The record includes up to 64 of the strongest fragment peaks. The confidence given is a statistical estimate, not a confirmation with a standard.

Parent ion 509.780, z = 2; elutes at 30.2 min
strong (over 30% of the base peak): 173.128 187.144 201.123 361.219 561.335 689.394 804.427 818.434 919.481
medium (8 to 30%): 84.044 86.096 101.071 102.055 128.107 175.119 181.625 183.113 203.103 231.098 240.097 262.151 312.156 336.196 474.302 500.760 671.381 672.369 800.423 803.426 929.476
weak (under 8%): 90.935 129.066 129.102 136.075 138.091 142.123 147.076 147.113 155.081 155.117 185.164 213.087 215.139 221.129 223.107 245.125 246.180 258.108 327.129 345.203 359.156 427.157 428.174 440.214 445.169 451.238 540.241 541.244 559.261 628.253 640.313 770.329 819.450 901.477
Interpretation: VTEQSLVSR
Confidence: 99%
Alternatives: none found
Elemental formula: C42H75N13O16
Theoretical neutral mass: 1017.5455 Da
Backbone bonds with an ion: 8 of 8
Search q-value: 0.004
Neutral mass: 1017.545 Da
Stretches of unproven order: none
Fragment ions: 175.12 [y1], 262.15 [y2], 361.22 [y3], 474.30 [y4], 561.34 [y5], 689.39 [y6], 345.20 [y6++], 818.43 [y7], 919.48 [y8], 201.12 [b2], 245.13 [y2-NH3], 671.38 [y6-H2O], 672.37 [y6-NH3], 336.20 [y6-H2O++], 800.42 [y7-H2O], 901.48 [y8-H2O], 451.24 [y8-H2O++], 183.11 [b2-H2O], 312.16 [b3-H2O], 440.21 [b4-H2O], 173.13 [a2], 203.10 [internal TE-CO], 213.09 [internal TE-H2O], 231.10 [internal TE], 240.10 [internal EQ-H2O], 258.11 [internal EQ], 359.16 [internal TEQ], 84.04 [immonium E-H2O], 86.10 [immonium L/I], 101.07 [immonium Q], 102.06 [immonium E]

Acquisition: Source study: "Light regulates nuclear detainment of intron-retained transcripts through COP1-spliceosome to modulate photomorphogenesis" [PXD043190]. Derived from Arabidopsis thaliana. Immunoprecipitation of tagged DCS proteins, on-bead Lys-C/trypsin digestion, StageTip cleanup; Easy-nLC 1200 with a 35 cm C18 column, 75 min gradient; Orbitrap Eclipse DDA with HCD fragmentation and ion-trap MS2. Sample details: genotype: DCS1 overexpression (YFP tag); treatment: immunoprecipitation bait DCS1 (YFP tag). The enzyme used for digestion was trypsin. The fragments were produced by HCD.